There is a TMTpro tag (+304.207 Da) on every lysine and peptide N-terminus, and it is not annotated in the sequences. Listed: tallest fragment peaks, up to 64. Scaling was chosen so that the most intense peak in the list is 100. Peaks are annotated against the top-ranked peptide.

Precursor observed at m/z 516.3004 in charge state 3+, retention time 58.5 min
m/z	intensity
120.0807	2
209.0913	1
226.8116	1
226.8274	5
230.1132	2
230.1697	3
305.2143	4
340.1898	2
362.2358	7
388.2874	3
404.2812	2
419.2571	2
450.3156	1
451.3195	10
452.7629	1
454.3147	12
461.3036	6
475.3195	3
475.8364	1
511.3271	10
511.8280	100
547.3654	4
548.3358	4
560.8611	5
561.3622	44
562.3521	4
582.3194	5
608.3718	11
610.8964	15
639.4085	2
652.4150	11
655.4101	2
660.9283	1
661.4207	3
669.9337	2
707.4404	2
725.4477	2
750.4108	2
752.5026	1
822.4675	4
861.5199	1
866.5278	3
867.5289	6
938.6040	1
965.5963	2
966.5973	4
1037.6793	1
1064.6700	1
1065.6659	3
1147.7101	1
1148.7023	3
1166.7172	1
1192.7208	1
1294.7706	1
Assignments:
  451.32 y1 +K
  655.41 y3 +GF
  419.26 b1 +N
  582.32 b2 +Y
  750.41 b4 +PA
  120.08 imm. F
  305.21 intact tag
Call: NYPAAAGFK, probability 90%
PTMs: only the fixed ones; Theoretical neutral mass: 1545.8801 Da; Cleavages seen: 5 of 8; Taxon: Bdellovibrio bacteriovorus; Order taken from the database: P3-A4, G7-F8

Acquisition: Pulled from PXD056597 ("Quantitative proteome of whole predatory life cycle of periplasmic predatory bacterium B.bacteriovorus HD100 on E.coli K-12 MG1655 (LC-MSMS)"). The sample was sourced from Bdellovibrio bacteriovorus HD100. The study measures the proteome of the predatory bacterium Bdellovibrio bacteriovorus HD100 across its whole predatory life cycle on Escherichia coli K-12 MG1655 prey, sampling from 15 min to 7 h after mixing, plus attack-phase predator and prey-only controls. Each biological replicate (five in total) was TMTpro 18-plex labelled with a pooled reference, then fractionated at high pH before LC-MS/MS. The enzyme used for digestion was trypsin. The instrument used was Orbitrap Fusion Lumos.